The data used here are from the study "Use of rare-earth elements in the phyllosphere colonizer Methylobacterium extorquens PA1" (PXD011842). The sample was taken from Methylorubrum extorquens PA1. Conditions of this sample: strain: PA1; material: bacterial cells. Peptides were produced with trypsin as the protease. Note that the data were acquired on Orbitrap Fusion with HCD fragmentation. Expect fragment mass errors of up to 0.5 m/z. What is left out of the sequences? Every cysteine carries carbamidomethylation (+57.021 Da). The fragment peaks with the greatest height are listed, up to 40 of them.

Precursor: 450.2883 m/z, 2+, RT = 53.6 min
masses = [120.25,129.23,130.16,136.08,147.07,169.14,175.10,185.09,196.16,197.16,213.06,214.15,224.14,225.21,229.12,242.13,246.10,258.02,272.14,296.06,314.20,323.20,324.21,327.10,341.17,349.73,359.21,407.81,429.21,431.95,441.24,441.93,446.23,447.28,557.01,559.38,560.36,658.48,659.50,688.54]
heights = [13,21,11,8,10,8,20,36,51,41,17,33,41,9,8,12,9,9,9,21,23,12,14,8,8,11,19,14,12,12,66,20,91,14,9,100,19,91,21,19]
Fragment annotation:
| m/z | ion |
|---|---|
| 559.38 | y5 |
| 658.48 | y6 |
| 446.23 | y4 |
| 441.24 | parent-H2O^2 |
| 224.14 | b2-H2O or y4^2 |
| 214.15 | a2 |
| 659.50 | y6 iso1 |
| 175.10 | y1 |
| 560.36 | y5 iso1 |
| 359.21 | y3 |
| 447.28 | y4 iso1 |
| 324.21 | b3-NH3 |
| 242.13 | b2 |
| 429.21 | y4-NH3 |
| 323.20 | b3-H2O |
| 246.10 | y2 |
| 229.12 | y2-NH3 |
| 341.17 | b3 |
Interpretation: QIVLSLAR [tentative, 50%]; alternatively QLVLSLAR [tentative, 50%]
I/L variants: identical fragment masses.
Neutral mass: 898.562 Da